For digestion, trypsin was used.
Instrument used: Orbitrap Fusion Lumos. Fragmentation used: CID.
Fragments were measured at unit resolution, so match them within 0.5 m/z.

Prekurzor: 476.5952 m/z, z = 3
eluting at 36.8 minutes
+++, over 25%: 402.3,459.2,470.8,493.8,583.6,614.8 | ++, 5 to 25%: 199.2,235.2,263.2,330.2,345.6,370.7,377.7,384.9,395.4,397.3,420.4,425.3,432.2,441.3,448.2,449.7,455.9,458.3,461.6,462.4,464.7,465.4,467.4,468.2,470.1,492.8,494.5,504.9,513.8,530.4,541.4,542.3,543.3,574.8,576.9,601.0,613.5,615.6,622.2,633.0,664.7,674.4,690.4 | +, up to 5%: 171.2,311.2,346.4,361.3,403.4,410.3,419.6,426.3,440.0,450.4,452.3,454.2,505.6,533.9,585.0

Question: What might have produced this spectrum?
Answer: YVLHIQGSQGIGR (strong, 95%)

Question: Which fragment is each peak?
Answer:
mz,ion
263.2,b2
470.8,precursor-H2O+++
530.4,y5
583.6,y11++
674.4,y7

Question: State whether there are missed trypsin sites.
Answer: Missed cleavages: none.

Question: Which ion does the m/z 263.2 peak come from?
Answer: The identity of the m/z 263.2 peak is b2: the first 2 residues (YV), charge 1+.

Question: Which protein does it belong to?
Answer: Sodium-dependent proline transporter (Slc6a7, Q6PGE7), residues 197 to 209.